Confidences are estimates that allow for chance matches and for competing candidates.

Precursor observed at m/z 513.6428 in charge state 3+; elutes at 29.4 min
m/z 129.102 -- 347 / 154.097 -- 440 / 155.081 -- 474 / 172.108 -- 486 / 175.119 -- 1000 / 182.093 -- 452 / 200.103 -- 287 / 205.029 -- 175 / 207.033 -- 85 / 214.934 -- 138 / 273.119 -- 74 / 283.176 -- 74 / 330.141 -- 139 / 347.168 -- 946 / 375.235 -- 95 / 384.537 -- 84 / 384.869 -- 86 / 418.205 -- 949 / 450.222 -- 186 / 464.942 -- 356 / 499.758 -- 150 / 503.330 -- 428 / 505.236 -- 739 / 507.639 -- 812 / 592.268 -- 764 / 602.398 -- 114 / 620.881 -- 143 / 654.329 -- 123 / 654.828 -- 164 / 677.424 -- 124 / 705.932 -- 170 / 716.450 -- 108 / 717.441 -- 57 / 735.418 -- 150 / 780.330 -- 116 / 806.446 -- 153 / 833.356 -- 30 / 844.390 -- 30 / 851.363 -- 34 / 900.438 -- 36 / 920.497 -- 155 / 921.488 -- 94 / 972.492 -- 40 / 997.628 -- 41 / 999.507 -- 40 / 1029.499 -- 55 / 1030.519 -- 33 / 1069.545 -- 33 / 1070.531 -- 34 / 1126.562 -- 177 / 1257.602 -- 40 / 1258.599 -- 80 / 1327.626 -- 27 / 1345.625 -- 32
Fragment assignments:
| m/z | ion |
|---|---|
| 503.330 | y(4) |
| 602.398 | y(5) +V |
| 716.450 | y(6) +N |
| 997.628 | y(9) +PLA |
| 620.881 | y(11)^2+ +SR |
| 677.424 | y(12)^2+ +L |
| 705.932 | y(13)^2+ +G |
| 129.102 | y(1)-18 |
| 735.418 | b(7)-17 |
| 806.446 | b(8)-17 |
| 920.497 | b(9)-17 |
| 507.639 | p-18^3+ |
Plausible peptides:
#1 QGLSRPLANVTVRK, near certain
Mods: none | Bonds covered: 7 of 13 | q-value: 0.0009 | Protein: Cytoskeleton-associated protein 2 (Ckap2, Q3V1H1) | Stretches of unproven order: S4-R5, P6-A8, T11-K14

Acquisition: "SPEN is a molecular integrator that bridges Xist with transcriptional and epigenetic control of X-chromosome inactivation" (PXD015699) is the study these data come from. Species: Mus musculus. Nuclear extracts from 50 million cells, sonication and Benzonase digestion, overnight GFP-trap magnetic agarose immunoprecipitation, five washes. Experimental condition: material: nuclear extract; extract: GFP-trap immunoprecipitate. Proteins were proteolysed with trypsin. The mass spectrometer used was Q Exactive HF-X, with HCD as the fragmentation method.